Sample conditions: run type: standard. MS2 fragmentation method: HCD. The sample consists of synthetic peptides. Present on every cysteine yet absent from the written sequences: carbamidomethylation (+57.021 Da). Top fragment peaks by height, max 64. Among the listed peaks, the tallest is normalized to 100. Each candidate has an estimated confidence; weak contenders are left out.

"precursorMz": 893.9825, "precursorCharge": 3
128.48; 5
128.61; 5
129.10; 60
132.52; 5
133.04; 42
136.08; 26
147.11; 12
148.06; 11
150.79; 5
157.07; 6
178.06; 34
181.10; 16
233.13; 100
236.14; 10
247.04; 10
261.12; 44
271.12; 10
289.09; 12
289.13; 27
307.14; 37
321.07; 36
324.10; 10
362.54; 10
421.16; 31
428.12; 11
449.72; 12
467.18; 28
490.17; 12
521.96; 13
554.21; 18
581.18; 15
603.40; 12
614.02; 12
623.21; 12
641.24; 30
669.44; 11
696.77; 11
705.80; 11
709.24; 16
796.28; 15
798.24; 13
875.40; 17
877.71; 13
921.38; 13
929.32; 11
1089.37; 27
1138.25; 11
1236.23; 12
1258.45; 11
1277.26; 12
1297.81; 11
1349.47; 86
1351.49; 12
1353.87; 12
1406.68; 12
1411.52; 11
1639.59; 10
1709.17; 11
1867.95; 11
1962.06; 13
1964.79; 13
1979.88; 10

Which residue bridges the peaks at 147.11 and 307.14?
The observed gap, 160.03, agrees with the residue mass of cysteine (C) with carbamidomethylation, 160.03.

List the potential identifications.
* PYCCQSSCCKPYCCQSSCCK: 99%

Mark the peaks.
y1-H2O 129.10
C(cam) immonium 133.04
Y immonium 136.08
y1 147.11
a2 233.13
b2 261.12
int. CQ 289.09
y2-H2O 289.13
y2 307.14
int. CC 321.07
int. YC 324.10
b3 421.16
y3 467.18
y4 554.21
b4 581.18
y5 641.24
b5 709.24
b6 796.28
y7 929.32
y8 1089.37
y10 1349.47